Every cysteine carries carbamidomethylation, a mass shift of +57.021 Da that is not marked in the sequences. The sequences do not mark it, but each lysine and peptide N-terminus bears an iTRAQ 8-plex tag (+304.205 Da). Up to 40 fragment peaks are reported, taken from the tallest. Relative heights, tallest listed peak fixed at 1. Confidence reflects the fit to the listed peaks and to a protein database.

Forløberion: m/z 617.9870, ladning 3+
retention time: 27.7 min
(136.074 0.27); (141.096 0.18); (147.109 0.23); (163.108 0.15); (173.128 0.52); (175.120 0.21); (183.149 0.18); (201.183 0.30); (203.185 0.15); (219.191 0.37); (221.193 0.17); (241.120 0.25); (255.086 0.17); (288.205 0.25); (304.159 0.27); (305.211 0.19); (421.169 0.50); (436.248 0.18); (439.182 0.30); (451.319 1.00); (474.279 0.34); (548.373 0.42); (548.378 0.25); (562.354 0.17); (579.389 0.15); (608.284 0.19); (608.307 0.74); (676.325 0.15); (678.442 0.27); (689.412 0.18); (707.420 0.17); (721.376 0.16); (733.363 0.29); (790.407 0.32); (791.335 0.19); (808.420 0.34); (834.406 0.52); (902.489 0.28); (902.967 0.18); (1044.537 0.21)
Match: MGDISPLTGSN(+0.98)GEIR
How sure: 0.95
PTMs: deamidation on N11 | Monoisotopic mass: 1850.9351 Da | Share of listed intensity explained: 27% | Backbone bonds with an ion: 8 of 14 | Measured neutral mass: 1850.939 Da | Stretches of unproven order: G2-D3, P6-L7, T8-G9, S10-E13
Interpreted peaks: 175.120 is y1, 288.205 is y2, 676.325 is y6, 834.406 is y8, 1044.537 is y10, 436.248 is b1, 608.307 is b3, 721.376 is b4, 808.420 is b5, 790.407 is b5-H2O

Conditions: The origin of the sample is Arachis hypogaea. Experimental condition: run type: fraction series; material: shell; extract: high-pH reversed-phase peptide fraction; itraq channels: mixed treatment conditions. The digesting enzyme was trypsin. Acquisition was done on TripleTOF 5600.